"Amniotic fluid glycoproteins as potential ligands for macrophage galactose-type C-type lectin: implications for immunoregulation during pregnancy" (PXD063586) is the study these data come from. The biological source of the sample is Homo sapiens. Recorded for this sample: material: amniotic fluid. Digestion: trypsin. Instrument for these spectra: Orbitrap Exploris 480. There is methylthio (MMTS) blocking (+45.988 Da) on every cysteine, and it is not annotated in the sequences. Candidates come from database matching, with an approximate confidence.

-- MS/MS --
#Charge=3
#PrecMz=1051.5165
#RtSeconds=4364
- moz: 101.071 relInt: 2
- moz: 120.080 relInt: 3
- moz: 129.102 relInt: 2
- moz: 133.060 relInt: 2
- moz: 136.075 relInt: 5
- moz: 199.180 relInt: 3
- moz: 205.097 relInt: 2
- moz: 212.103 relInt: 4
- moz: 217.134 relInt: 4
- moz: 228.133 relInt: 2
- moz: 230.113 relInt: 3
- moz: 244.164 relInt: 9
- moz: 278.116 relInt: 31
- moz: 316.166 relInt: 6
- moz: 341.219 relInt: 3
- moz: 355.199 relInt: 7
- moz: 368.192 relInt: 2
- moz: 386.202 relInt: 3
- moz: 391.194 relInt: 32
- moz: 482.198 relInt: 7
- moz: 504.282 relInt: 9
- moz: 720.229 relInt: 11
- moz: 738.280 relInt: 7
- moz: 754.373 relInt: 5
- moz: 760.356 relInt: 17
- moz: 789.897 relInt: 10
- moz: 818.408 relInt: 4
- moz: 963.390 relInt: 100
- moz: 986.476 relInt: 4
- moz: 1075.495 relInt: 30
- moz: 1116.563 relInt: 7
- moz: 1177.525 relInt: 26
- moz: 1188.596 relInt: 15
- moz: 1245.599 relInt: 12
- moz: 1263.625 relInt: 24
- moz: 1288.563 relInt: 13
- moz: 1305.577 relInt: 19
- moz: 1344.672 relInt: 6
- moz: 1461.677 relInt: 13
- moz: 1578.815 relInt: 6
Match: YNILPEKEEFPFALGVQTLPQTCDEPK
Certainty: 0.99
Formula: C143H218N32O44S2 | Calculated mass: 3151.5246 Da | Precursor error: +1.0 ppm | Backbone bonds with an ion: 13 of 26 | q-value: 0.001 | Protein: Alpha-2-macroglobulin (A2M, P01023) | Order not fixed by the main ion series: Y1-N2, P5-E9, P11-F12, G15-V16, T18-L19, P20-Q21, T22-E25, P26-K27
Ions assigned: 244.164 -> y2 +PK; 738.280 -> y6; 963.390 -> y8 +PQ; 482.198 -> y8(2+); 1177.525 -> y10 +TL; 1305.577 -> y11 +Q; 1461.677 -> y13 +GV; 278.116 -> b2 +YN; 391.194 -> b3 +I; 504.282 -> b4 +L; 1116.563 -> b9; 1263.625 -> b10 +F; 754.373 -> b12(2+) +PF; 1578.815 -> b13 +A; 789.897 -> b13(2+); 129.102 -> y1-H2O; 355.199 -> y3-H2O; 1288.563 -> y11-NH3; 1245.599 -> b10-H2O; 212.103 -> internal-QT-H2O; 228.133 -> internal-NI; 230.113 -> internal-QT; 316.166 -> internal-PFA; 341.219 -> internal-NIL; 386.202 -> internal-GVQT; 720.229 -> internal-PQTCDE; 760.356 -> internal-PEKEEF; 101.071 -> immonium Q; 120.080 -> immonium F; 136.075 -> immonium Y